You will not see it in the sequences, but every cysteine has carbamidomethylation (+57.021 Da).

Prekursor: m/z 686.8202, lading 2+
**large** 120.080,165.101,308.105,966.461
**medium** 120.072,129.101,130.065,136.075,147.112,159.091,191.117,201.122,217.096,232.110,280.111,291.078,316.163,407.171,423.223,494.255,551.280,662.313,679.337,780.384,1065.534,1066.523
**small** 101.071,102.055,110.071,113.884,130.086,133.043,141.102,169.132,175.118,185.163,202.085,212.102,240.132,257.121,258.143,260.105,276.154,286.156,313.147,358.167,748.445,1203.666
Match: FCVWTQGAFEK
Assignment confidence: 99%
Modified residues: only the fixed ones
Formula: C64H89N15O17S
Calculated monoisotopic mass: 1371.6282 Da
Precursor error: -1.7 ppm
Explained intensity: 65%
Cleavages seen: 9 of 10
Order taken from the database: F1-C2
Annotated peaks: imm(F) at 120.080; b2 at 308.105; y8 at 966.461; y7 at 780.384; y9 at 1065.534; y1-H2O at 129.101; y5 at 551.280; a2 at 280.111; imm(W) at 159.091; int. CV-CO at 232.110; y6-NH3 at 662.313; y3 at 423.223; y1 at 147.112; y6 at 679.337; b3 at 407.171; y4 at 494.255; imm(C(cam)) at 133.043; y1-NH3 at 130.086; imm(Q) at 101.071; imm(E) at 102.055; y2 at 276.154; int. QGA at 257.121; int. TQGA at 358.167; y2-H2O at 258.143; int. CV at 260.105

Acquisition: The sample: organism: marine phytoplankton community (marine metagenome); material: seawater particulate biomass on GFF filter; setting: coastal Antarctic surface ocean, shipboard incubation. Enzyme: trypsin. Acquisition instrument: Orbitrap Fusion.